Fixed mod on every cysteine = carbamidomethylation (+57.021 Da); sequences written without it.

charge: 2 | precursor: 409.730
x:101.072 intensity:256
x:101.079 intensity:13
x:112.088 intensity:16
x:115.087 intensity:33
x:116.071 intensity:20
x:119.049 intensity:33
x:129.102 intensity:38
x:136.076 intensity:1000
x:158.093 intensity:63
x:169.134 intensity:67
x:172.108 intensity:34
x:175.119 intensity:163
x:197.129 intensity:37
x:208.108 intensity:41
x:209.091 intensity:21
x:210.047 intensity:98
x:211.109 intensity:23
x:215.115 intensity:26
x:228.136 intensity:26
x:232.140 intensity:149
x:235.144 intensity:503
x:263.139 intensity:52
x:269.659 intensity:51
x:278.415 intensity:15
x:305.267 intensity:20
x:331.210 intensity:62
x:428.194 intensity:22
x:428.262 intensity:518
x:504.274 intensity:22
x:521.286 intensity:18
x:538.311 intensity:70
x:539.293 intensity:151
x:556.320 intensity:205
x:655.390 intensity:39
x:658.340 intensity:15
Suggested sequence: YVQPVGR
Confidence: 0.99
Elemental formula: C37H59N11O10
Matched intensity: 85%
Backbone bonds with an ion: 6 of 6
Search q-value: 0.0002
Precursor neutral mass: 817.445 Da
Residues the ladder does not order: none
Assignments: y1 (175.119), y2 (232.140), y3 (331.210), y4 (428.262), y5 (556.320), y6 (655.390), b2 (263.139), y1-NH3 (158.093), y2-NH3 (215.115), y5-NH3 (539.293), a2 (235.144), int PV-CO (169.134), int PV (197.129), int VQ (228.136), imm(Q) (101.072), imm(R-NH3) (112.088), imm(Y) (136.076)

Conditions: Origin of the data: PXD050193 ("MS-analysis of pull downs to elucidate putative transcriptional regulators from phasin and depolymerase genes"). Taxon: Cupriavidus necator H16. The sample: strain: Re2058/pCB113 (derived from H16); material: promoter pull-down eluate from crude protein extract; medium: mineral salts medium with canola oil and urea; treatment: promoter DNA pull-down. Digestion was done with trypsin. Acquisition instrument: Q Exactive HF. Multiply charged fragments may be listed at their singly charged m/z, since the data were charge-deconvoluted.